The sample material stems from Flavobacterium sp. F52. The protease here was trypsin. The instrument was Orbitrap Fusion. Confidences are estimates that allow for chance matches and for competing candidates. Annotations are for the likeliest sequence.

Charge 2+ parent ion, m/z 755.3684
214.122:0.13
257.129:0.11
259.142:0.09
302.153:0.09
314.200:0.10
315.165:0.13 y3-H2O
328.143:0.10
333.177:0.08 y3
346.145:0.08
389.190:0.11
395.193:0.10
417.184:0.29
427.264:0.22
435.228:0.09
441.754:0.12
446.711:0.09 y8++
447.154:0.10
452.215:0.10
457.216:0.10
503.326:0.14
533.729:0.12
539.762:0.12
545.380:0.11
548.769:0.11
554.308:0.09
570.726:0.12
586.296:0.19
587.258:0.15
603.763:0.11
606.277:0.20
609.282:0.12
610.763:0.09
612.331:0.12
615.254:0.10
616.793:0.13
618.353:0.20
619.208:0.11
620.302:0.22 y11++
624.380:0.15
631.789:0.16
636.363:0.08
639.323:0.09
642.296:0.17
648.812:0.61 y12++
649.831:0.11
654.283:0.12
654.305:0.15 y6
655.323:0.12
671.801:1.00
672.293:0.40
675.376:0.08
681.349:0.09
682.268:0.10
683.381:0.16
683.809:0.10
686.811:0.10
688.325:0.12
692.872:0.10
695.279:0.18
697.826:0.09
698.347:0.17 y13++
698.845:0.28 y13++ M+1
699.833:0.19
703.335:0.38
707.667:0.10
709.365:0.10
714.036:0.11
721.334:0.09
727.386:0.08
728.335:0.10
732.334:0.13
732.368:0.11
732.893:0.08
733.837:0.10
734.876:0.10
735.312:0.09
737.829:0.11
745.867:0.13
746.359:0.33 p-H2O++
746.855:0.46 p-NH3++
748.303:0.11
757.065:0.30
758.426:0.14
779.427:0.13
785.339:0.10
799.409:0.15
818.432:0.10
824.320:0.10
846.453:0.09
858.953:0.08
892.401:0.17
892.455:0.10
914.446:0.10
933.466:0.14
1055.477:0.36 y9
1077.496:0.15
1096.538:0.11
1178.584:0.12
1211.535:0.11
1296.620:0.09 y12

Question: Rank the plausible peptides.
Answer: NVGALYHTASYADK (confident, 99%)